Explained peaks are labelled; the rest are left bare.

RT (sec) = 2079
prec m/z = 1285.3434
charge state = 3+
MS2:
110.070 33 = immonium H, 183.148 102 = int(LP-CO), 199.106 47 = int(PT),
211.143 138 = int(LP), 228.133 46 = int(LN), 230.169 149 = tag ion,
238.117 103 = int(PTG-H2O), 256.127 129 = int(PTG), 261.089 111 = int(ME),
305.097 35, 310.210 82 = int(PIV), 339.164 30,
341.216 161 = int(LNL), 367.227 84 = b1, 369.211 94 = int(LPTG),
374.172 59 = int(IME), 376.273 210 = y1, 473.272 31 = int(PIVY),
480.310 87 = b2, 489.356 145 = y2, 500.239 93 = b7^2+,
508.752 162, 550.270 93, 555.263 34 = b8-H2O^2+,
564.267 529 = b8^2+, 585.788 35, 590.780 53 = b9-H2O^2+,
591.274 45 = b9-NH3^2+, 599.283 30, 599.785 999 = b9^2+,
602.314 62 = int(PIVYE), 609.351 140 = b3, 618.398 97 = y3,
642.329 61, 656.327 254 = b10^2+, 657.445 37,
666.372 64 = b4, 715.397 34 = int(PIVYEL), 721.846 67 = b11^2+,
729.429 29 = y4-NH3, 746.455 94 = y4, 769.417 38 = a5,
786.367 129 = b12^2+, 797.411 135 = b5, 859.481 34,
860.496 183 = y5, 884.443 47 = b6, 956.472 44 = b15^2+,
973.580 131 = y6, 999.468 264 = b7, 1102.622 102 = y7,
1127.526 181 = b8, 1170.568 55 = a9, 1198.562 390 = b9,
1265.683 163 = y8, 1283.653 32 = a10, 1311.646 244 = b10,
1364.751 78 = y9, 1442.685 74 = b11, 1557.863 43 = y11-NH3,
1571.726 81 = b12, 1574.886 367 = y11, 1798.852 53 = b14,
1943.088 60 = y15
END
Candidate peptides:
1) [+229.1629]-HLEGMSDQAIMELNLPTGIPIVYELNQELK[+229.1629] | 0.99
Modified residues: a TMT 6/10/11-plex tag on the N-terminus and a TMT 6/10/11-plex tag on K30; Molecular formula: C166[13C]8H283N39[15N]2O52S2; Theoretical neutral mass: 3853.0411 Da; Error: -8.5 ppm; Cleavages seen: 24 of 29; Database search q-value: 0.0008

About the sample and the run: Enzyme used for proteolysis: trypsin. Fragment ions were generated by HCD.